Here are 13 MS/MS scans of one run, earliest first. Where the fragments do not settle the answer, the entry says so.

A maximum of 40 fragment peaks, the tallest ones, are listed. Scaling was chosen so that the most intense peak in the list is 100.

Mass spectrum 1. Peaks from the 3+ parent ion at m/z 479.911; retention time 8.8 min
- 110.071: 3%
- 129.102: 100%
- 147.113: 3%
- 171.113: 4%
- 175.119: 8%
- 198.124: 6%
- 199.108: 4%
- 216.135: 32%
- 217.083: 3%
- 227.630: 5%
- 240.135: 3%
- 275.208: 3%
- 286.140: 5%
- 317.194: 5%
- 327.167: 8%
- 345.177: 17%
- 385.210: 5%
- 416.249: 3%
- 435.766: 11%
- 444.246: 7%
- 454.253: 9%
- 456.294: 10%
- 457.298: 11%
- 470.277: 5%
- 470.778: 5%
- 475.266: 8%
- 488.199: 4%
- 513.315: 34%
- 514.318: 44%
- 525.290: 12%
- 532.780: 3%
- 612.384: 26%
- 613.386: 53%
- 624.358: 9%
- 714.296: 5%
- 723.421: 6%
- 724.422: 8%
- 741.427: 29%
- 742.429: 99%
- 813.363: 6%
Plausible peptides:
  DEKDPEVVAHAAR via the M+1 peak - very high, 99%
Modified residues: none
Peak annotations: 175.119 = y1 +R, 317.194 = y3 +AA, 454.253 = y4 +H, 227.630 = y4^2+, 525.290 = y5 +A, 624.358 = y6 +V, 723.421 = y7 +V, 475.266 = y9^2+ +PE, 532.780 = y10^2+ +D, 488.199 = b4, 714.296 = b6 +PE, 813.363 = b7 +V, 217.083 = a2, 345.177 = a3, 110.071 = immonium H, 724.422 = y7 isotope

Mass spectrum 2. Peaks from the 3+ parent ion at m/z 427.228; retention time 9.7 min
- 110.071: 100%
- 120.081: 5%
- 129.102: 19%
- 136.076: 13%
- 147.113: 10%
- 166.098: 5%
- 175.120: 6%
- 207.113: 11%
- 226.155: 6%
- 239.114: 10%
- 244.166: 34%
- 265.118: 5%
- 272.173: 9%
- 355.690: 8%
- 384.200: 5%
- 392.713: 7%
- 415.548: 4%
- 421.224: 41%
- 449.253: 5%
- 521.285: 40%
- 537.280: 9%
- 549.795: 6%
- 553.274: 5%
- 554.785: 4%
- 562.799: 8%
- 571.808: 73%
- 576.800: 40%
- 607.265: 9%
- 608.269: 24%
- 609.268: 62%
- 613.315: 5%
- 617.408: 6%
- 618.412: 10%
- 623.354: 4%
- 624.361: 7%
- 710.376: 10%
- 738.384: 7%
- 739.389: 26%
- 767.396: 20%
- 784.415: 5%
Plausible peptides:
  HTGSIGPW(ox)RPR - moderate, 65%
  HTGSIGP(ox)WRPR - very low, 5%
  none of these - very low, 30%
The doubt is over which residue is modified.
Peak annotations, assuming the first: 175.120 = y1 +R, 272.173 = y2 +P, 784.415 = y6, 392.713 = y6^2+, 449.253 = y7^2+ +I, 521.285 = y9^2+ +GS, 571.808 = y10^2+ +T, 239.114 = b2 +HT, 553.274 = b6, 613.315 = y4-NH3, 710.376 = y5-NH3, 355.690 = y5-NH3^2+, 767.396 = y6-NH3, 384.200 = y6-NH3^2+, 562.799 = y10-H2O^2+, 421.224 = precursor-H2O^3+, 110.071 = immonium H

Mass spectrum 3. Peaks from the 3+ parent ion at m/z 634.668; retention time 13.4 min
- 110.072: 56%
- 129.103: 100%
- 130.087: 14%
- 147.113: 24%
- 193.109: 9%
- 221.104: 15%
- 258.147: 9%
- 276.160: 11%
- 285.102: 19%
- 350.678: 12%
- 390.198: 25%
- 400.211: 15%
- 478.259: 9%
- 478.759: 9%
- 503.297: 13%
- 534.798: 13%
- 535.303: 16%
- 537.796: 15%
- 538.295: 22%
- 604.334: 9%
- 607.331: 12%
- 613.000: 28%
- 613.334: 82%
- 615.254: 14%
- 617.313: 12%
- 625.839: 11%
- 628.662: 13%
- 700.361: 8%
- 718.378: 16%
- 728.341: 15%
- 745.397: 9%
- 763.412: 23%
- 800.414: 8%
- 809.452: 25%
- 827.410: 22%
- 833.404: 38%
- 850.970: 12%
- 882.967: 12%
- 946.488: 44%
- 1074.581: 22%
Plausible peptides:
  HM(ox)KSDIVKLDNTINEK via the M+1 peak - low, 60%
  H(ox)MKSDIVKLDNTINEK via the M+1 peak - very low, 35%
The doubt is over which residue is modified.
Peak annotations, assuming the first: 147.113 = y1 +K, 276.160 = y2 +E, 390.198 = y3 +N, 604.334 = y5 +TI, 718.378 = y6 +N, 833.404 = y7 +D, 946.488 = y8 +L, 1074.581 = y9 +K, 537.796 = y9^2+, 285.102 = b2 +HM(ox), 615.254 = b5 +KSD, 728.341 = b6 +I, 827.410 = b7 +V, 478.259 = b8^2+ +K, 534.798 = b9^2+ +L, 129.103 = y1-H2O, 130.087 = y1-NH3, 258.147 = y2-H2O, 700.361 = y6-H2O, 221.104 = b2-CH4SO, 763.412 = b7-CH4SO, 613.000 = precursor-CH4SO^3+, 628.662 = precursor-NH3^3+, 110.072 = immonium H, 478.759 = b8^2+ isotope, 535.303 = b9^2+ isotope, 538.295 = y9^2+ isotope, 613.334 = precursor-CH4SO^3+ isotope

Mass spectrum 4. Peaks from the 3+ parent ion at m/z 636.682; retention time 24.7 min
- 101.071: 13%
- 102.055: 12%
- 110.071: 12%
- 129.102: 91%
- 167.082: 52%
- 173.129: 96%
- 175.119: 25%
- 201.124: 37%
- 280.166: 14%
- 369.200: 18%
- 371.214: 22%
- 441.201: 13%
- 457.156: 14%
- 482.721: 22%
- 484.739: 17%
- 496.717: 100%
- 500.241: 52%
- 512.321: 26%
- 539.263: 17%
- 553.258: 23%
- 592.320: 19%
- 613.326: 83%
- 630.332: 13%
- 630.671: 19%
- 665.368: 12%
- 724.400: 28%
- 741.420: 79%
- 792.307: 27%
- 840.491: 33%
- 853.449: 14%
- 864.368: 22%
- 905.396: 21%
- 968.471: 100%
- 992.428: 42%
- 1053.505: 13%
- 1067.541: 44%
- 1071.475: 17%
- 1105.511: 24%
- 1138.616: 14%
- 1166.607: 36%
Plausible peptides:
  LREIPDEDVVKIMGHR via the M+1 peak - very high, 99%
Modified residues: none
Peak annotations: 175.119 = y1 +R, 369.200 = y3 +GH, 500.241 = y4 +M, 613.326 = y5 +I, 741.420 = y6 +K, 371.214 = y6^2+, 840.491 = y7 +V, 592.320 = y10^2+ +EDV, 512.321 = b4, 724.400 = b6 +PD, 853.449 = b7 +E, 968.471 = b8 +D, 484.739 = b8^2+, 1067.541 = b9 +V, 1166.607 = b10 +V, 1138.616 = a10, 630.671 = precursor-NH3^3+, 457.156 = internal PDED, 102.055 = immonium E, 110.071 = immonium H

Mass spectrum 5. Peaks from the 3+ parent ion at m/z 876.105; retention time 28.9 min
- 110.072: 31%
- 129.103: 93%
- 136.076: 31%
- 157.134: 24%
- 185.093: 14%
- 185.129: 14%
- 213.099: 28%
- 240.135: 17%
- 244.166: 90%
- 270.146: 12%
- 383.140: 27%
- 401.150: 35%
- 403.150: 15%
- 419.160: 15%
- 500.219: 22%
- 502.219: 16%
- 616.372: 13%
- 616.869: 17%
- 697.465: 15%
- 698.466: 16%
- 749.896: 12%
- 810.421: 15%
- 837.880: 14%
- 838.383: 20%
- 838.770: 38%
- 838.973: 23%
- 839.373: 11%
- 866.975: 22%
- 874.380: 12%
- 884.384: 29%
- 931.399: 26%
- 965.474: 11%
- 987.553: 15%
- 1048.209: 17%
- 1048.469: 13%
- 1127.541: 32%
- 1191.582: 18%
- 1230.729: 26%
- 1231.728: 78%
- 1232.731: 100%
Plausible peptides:
  ISSVYKADTIKYEPEWGDLADPK via the M+1 peak - low, 60%
  none of these - low, 40%
Peak annotations: 244.166 = y2 +PK, 1127.541 = y10, 749.896 = b13^2+, 1191.582 = b21^2+, 129.103 = y1-H2O, 965.474 = y17-H2O^2+, 270.146 = b3-H2O, 136.076 = immonium Y

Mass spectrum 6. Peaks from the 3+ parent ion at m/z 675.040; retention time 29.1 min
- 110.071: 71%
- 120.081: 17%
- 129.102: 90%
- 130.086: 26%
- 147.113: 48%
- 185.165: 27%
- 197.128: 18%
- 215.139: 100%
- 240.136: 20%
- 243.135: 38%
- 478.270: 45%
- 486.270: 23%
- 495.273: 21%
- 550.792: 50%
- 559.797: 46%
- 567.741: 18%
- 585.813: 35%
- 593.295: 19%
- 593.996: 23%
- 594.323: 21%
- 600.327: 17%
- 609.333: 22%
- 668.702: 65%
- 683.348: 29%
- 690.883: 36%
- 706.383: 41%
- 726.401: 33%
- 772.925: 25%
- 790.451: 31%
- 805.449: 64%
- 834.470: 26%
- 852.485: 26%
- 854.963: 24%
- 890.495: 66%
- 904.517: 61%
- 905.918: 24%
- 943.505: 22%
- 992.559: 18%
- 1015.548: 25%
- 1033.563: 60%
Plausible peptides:
  ELAEKAPLHEVVLDMSIK via the M+1 peak - very high, 99%
Modified residues: none
Peak annotations: 147.113 = y1 +K, 478.270 = y4 +MSI, 593.295 = y5 +D, 706.383 = y6 +L, 805.449 = y7 +V, 904.517 = y8 +V, 1033.563 = y9 +E, 585.813 = y10^2+ +H, 690.883 = y12^2+ +PL, 726.401 = y13^2+ +A, 790.451 = y14^2+ +K, 854.963 = y15^2+ +E, 890.495 = y16^2+ +A, 593.996 = y16^3+, 243.135 = b2 +EL, 852.485 = b8, 495.273 = b9^2+ +H, 559.797 = b10^2+ +E, 609.333 = b11^2+ +V, 772.925 = b14^2+ +VLD, 129.102 = y1-H2O, 130.086 = y1-NH3, 1015.548 = y9-H2O, 834.470 = b8-H2O, 486.270 = b9-H2O^2+, 550.792 = b10-H2O^2+, 600.327 = b11-H2O^2+, 215.139 = a2, 668.702 = precursor-H2O^3+, 110.071 = immonium H

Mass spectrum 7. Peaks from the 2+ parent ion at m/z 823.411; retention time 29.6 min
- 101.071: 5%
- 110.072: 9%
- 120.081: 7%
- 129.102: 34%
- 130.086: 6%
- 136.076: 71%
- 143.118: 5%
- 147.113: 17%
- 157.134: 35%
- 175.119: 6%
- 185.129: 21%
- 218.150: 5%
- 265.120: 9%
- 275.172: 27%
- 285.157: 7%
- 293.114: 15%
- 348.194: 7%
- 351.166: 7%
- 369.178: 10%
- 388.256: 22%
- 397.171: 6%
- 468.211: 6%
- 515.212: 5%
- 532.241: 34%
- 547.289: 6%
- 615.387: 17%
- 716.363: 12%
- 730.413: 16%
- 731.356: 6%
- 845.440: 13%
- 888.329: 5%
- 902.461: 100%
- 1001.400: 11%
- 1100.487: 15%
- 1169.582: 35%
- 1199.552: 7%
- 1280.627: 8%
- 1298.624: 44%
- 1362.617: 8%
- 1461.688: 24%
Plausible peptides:
  ALYEN(-nh3)GIGDDGGIIGAK - moderate, 70%
  none of these - very low, 30%
Peak annotations: 147.113 = y1 +K, 218.150 = y2 +A, 275.172 = y3 +G, 388.256 = y4 +I, 615.387 = y7 +GGI, 730.413 = y8 +D, 845.440 = y9 +D, 902.461 = y10 +G, 1169.582 = y13 +N(-nh3)GI, 1298.624 = y14 +E, 1461.688 = y15 +Y, 185.129 = b2 +AL, 348.194 = b3 +Y, 129.102 = y1-H2O, 130.086 = y1-NH3, 1280.627 = y14-H2O, 157.134 = a2, 265.120 = internal YE-CO, 293.114 = internal YE, 397.171 = internal EN(-nh3)GI, 136.076 = immonium Y

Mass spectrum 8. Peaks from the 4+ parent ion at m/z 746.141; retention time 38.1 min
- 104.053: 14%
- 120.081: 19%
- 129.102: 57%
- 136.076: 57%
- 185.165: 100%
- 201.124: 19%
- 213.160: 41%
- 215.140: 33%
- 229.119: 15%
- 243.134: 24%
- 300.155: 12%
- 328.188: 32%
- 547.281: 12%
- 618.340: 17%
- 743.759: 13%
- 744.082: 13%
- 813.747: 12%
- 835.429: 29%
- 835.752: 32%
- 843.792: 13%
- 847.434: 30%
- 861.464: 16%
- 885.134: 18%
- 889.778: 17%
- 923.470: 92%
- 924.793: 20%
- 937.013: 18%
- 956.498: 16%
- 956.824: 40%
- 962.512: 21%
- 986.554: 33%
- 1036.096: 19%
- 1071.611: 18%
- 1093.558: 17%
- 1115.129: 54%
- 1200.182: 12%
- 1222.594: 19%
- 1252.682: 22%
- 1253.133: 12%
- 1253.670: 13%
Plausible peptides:
  IVDLTVLRPESLQYMEMTDKMAIQR via the M+1 peak - high, 90%
Modified residues: none
Peak annotations: 618.340 = y5, 861.464 = y7 +DK, 962.512 = y8 +T, 1093.558 = y9 +M, 547.281 = y9^2+, 1222.594 = y10 +E, 813.747 = y20^3+, 847.434 = y21^3+ +T, 885.134 = y22^3+ +L, 923.470 = y23^3+ +D, 956.498 = y24^3+ +V, 213.160 = b2 +IV, 328.188 = b3 +D, 185.165 = a2, 201.124 = internal TV, 215.140 = internal LT, 229.119 = internal DL, 104.053 = immonium M, 136.076 = immonium Y, 956.824 = y24^3+ isotope

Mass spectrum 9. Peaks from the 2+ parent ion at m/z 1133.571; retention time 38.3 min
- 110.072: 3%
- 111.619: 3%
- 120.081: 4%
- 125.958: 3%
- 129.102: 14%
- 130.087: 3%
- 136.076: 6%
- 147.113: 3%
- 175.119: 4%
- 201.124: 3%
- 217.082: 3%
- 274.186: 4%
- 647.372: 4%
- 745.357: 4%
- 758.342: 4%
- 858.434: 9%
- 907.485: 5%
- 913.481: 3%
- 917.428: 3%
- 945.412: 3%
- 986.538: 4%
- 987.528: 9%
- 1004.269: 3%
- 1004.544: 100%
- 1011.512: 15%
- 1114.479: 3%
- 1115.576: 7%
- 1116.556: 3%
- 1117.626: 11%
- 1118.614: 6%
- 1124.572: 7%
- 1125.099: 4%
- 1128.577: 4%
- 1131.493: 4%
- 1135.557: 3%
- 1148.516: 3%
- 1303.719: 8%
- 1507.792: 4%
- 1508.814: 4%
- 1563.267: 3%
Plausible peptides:
  SELNGQEGFWIPPYTTANIK via the M+1 peak - high, 90%
Modified residues: none
Peak annotations: 147.113 = y1 +K, 647.372 = y6, 907.485 = y8 +PY, 1004.544 = y9 +P, 1117.626 = y10 +I, 1303.719 = y11 +W, 1507.792 = y13 +GF, 217.082 = b2 +SE, 758.342 = b7, 1148.516 = b10 +GFW, 129.102 = y1-H2O, 130.087 = y1-NH3, 986.538 = y9-H2O, 987.528 = y9-NH3, 1131.493 = b10-NH3, 120.081 = immonium F, 136.076 = immonium Y

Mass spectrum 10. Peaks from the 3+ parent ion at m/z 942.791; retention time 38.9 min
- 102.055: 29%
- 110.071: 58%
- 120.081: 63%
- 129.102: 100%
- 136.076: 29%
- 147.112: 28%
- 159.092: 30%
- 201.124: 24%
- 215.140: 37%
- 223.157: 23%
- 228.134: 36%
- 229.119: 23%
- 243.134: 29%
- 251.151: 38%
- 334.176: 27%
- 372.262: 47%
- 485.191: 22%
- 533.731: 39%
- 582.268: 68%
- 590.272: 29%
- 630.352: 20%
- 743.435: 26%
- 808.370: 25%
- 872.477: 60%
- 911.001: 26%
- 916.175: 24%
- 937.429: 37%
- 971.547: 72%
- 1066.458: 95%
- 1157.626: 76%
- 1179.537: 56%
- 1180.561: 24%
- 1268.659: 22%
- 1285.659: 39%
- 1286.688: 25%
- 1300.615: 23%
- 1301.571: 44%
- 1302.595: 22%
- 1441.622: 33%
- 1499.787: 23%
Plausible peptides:
  HLMEAPEEELFDVQWVEIEEPKK via the M+1 peak - low, 60%
  HLMEAPEEELFDVQ(deam)WVEIEEPKK - very low, 30%
The extra dalton could be deamidation or an isotope peak.
Peak annotations, assuming the first: 147.112 = y1 +K, 372.262 = y3 +PK, 630.352 = y5 +EE, 743.435 = y6 +I, 872.477 = y7 +E, 971.547 = y8 +V, 1157.626 = y9 +W, 1499.787 = y12 +DVQ, 251.151 = b2 +HL, 582.268 = b5 +MEA, 808.370 = b7 +PE, 1066.458 = b9 +EE, 533.731 = b9^2+, 1179.537 = b10 +L, 590.272 = b10^2+, 1441.622 = b12 +FD, 129.102 = y1-H2O, 1268.659 = y10-NH3, 223.157 = a2, 201.124 = internal VE-CO, 215.140 = internal EL-CO, 228.134 = internal VQ, 229.119 = internal VE, 243.134 = internal EL, 485.191 = internal PEEE, 102.055 = immonium E, 110.071 = immonium H, 120.081 = immonium F, 159.092 = immonium W

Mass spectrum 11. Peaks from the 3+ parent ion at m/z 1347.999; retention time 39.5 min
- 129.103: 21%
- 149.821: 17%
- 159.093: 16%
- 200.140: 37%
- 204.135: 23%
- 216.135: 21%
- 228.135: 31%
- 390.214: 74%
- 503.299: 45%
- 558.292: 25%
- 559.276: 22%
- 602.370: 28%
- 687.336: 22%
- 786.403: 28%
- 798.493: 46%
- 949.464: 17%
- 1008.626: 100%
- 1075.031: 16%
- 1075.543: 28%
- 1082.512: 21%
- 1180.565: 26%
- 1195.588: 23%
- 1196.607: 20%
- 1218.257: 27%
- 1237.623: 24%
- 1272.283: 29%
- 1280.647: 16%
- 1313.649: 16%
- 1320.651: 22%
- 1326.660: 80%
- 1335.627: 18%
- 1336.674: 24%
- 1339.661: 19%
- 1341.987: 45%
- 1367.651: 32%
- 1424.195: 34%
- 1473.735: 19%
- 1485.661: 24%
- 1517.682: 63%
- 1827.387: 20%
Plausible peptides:
  NISKDEVYFVLSGDHSTPIEEM(ox)DHSADPLPVVLWGK via the M+1 peak - low, 50%
  NISKDEVYFVLSGDHSTPIEEMDH(ox)SADPLPVVLWGK via the M+1 peak - very low, 25%
  NISKDEVYFVLSGDHSTP(ox)IEEMDHSADPLPVVLWGK via the M+1 peak - very low, 5%
  none of these - very low, 20%
The doubt is over which residue is modified.
Peak annotations, assuming the first: 204.135 = y2 +GK, 390.214 = y3 +W, 503.299 = y4 +L, 602.370 = y5 +V, 798.493 = y7 +PV, 1008.626 = y9 +PL, 1075.031 = y19^2+, 1237.623 = y22^2+ +HST, 228.135 = b2 +NI, 558.292 = b5 +SKD, 687.336 = b6 +E, 786.403 = b7 +V, 949.464 = b8 +Y, 1195.588 = b10 +FV, 129.103 = y1-H2O, 200.140 = a2, 1341.987 = precursor-NH3^3+, 216.135 = internal SK, 159.093 = immonium W

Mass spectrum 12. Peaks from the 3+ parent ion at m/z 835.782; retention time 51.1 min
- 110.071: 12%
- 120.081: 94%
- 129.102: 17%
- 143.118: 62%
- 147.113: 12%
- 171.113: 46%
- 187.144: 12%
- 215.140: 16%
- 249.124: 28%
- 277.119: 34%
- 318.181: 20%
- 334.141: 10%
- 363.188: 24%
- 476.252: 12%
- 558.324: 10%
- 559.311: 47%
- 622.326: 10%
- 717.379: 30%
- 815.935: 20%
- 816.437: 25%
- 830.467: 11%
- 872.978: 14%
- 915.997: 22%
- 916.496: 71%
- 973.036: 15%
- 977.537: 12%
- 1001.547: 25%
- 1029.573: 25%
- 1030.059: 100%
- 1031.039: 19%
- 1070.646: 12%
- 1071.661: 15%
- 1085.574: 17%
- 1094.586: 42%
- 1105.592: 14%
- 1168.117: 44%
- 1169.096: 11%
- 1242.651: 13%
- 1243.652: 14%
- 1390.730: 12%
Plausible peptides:
  AVFEGGISLGALFHQFIGTPVSEK via the M+1 peak - high, 85%
  AVFEGGISLGALFHQ(deam)FIGTPVSEK - very low, 10%
The extra dalton could be deamidation or an isotope peak.
Modified residues: none
Peak annotations, assuming the first: 147.113 = y1 +K, 363.188 = y3 +SE, 559.311 = y5 +PV, 717.379 = y7 +GT, 830.467 = y8 +I, 977.537 = y9 +F, 1105.592 = y10 +Q, 1242.651 = y11 +H, 815.935 = y15^2+, 915.997 = y17^2+ +SL, 171.113 = b2 +AV, 318.181 = b3 +F, 129.102 = y1-H2O, 1085.574 = y21-NH3^2+, 143.118 = a2, 249.124 = internal FE-CO, 277.119 = internal FE, 334.141 = internal FEG, 110.071 = immonium H, 120.081 = immonium F, 816.437 = y15^2+ isotope, 916.496 = y17^2+ isotope, 1243.652 = y11 isotope

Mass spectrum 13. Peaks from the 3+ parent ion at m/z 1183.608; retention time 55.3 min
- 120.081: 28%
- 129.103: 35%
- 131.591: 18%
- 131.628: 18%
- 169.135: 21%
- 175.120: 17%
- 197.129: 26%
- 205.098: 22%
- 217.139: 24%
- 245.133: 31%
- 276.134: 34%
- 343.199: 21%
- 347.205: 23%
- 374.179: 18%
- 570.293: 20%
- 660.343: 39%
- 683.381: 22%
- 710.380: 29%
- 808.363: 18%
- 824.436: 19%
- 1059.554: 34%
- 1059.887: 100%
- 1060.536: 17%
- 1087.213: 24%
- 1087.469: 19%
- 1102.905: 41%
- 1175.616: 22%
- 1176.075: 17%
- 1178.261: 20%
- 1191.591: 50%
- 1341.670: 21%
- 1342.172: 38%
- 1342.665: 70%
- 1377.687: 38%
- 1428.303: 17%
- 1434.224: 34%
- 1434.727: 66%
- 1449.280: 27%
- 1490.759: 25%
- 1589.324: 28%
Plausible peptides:
  LMEPVILAGEALSNIDVDIDVKGGGIVSQMDATR with a sodium ion in place of a proton (+21.982 Da); the site is not settled - low, 40%
  none of these - low, 60%
Peak annotations: 175.120 = y1 +R, 347.205 = y3 +AT, 808.363 = y7, 1191.591 = y12, 660.343 = y13^2+ +K, 1341.670 = y26^2+, 245.133 = b2 +LM, 374.179 = b3 +E, 570.293 = b5 +PV, 683.381 = b6 +I, 217.139 = a2, 343.199 = internal DVK, 1342.172 = y26^2+ isotope, 1342.665 = y26^2+ 2nd isotope

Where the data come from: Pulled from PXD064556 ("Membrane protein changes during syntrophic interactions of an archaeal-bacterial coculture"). The study covers Nitratidesulfovibrio vulgaris str. Hildenborough and Methanococcus maripaludis S2. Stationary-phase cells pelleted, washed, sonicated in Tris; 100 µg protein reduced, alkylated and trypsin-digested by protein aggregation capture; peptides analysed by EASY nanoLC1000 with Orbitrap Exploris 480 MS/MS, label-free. Recorded for this sample: treatment: monoculture; material: whole cells; medium: CCMA medium, anaerobic, 37 °C; time: stationary phase. Proteins were proteolysed with trypsin. MS2 spectra: HCD, acquired on Orbitrap Exploris 480.